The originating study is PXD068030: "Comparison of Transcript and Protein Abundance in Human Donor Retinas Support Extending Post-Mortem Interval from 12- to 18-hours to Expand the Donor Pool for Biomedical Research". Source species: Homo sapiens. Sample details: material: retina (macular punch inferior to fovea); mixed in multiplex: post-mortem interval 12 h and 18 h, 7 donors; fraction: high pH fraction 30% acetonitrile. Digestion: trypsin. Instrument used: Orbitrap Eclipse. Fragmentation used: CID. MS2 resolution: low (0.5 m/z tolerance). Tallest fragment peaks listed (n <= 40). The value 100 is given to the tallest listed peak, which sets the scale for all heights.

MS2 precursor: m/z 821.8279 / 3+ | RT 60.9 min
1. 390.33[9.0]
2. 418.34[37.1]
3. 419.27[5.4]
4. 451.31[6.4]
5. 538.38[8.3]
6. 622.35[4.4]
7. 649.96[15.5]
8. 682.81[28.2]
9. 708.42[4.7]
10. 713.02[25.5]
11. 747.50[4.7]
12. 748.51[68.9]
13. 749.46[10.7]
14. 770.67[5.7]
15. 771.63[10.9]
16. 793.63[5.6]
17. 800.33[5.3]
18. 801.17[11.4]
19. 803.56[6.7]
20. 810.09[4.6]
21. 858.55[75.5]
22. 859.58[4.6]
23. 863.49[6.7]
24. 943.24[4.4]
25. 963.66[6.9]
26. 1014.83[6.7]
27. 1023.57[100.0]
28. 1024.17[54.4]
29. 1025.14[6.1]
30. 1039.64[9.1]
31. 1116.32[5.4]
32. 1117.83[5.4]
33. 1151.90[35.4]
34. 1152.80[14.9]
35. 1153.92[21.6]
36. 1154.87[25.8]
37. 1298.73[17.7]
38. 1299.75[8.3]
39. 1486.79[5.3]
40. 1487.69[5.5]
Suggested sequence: (+304.21)-IPPLQADK(+304.21)EDPISK(+304.21)
Match confidence: high, 99%
Elemental formula: C93[13C]21H190N20[15N]6O32; Mass error: +2.1 ppm; Backbone bonds with an ion: 7 of 13; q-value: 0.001; Protein match: Retinoid isomerohydrolase (RPE65, Q16518); Species: Homo sapiens; Neutral mass: 2462.462 Da; Order not fixed by the main ion series: P2-A6, K8-E9, P11-I12
Ion assignments: a1 at 390.33, b1 at 418.34, b1 isotope at 419.27, y1 at 451.31, y2 at 538.38, y13 3+ at 682.81, y7 2+ at 713.02, y4 at 748.51, y4 isotope at 749.46, y8 2+ at 770.67, b9 2+ at 801.17, b10 2+ at 858.55, y5 at 863.49, b12 2+ at 963.66, y13-H2O 2+ at 1014.83, y13 2+ at 1023.57, b7 at 1039.64